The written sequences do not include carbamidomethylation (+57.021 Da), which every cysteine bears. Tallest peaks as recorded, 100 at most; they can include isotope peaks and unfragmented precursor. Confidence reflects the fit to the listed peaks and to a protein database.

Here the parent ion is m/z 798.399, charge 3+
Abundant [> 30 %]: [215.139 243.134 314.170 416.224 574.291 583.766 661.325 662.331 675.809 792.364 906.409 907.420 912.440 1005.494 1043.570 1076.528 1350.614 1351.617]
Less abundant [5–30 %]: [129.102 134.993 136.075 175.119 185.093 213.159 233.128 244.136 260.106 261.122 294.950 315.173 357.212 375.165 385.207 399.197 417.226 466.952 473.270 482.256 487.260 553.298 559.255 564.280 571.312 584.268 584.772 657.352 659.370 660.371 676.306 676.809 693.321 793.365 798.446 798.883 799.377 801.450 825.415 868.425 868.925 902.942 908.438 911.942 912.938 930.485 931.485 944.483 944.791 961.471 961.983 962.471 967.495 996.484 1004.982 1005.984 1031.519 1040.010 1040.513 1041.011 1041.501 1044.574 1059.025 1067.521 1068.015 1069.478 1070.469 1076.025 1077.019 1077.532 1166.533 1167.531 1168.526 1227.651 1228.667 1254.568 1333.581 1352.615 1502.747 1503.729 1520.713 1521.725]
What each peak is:
m/z 175.12: y1 +R
m/z 416.22: y4 +PGS
m/z 487.26: y5 +A
m/z 574.29: y6 +S
m/z 661.33: y7 +S
m/z 792.36: y8 +M
m/z 906.41: y9 +N
m/z 1069.48: y10 +Y
m/z 1166.53: y11 +P
m/z 583.77: y11²⁺
m/z 1350.61: y13 +PS
m/z 675.81: y13²⁺
m/z 1520.71: y15 +GL
m/z 868.43: y17²⁺ +SK
m/z 911.94: y18²⁺ +S
m/z 961.47: y19²⁺ +V
m/z 1004.98: y20²⁺ +S
m/z 1040.51: y21²⁺ +A
m/z 1076.03: y22²⁺ +A
m/z 243.13: b2 +LE
m/z 314.17: b3 +A
m/z 385.21: b4 +A
m/z 571.31: b6 +SV
m/z 930.49: b10
m/z 1043.57: b11 +L
m/z 1227.65: b13 +PS
m/z 399.20: y4-NH3
m/z 1333.58: y13-NH3
m/z 902.94: y18-H2O²⁺
m/z 996.48: y20-NH3²⁺
m/z 1067.52: y22-NH3²⁺
m/z 553.30: b6-H2O
m/z 215.14: a2
m/z 357.21: a4
m/z 185.09: int. PS
m/z 233.13: int. PY-CO
m/z 261.12: int. PY
m/z 375.17: int. PYN
m/z 136.08: Imm-Y
m/z 244.14: b2+i
m/z 315.17: b3+i
m/z 417.23: y4+i
m/z 584.27: y11²⁺+i
m/z 584.77: y11²⁺+2i
m/z 662.33: y7+i
m/z 676.31: y13²⁺+i
m/z 676.81: y13²⁺+2i
m/z 793.37: y8+i
m/z 868.93: y17²⁺+i
m/z 907.42: y9+i
m/z 912.44: y18²⁺+i
m/z 912.94: y18²⁺+2i
m/z 931.49: b10+i
m/z 1041.01: y21²⁺+i
m/z 1044.57: b11+i
m/z 1068.02: y22-NH3²⁺+i
m/z 1076.53: y22²⁺+i
m/z 1167.53: y11+i
m/z 1168.53: y11+2i
m/z 1351.62: y13+i
m/z 1352.62: y13+2i
m/z 1521.73: y15+i
Top hit: LEAASVSSKGLPSPYNMSSAPGSR
Match probability: 99%
Formula: C101H165N29O36S; Intensity explained: 76%; Protein's organism: Homo sapiens; Precursor neutral mass: 2392.175 Da; Order not shown by the fragments: L1-E2, S8-K9, P12-S13, P21-S23

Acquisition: In terms of species, the sample is from Homo sapiens. Ion dissociation was performed by HCD.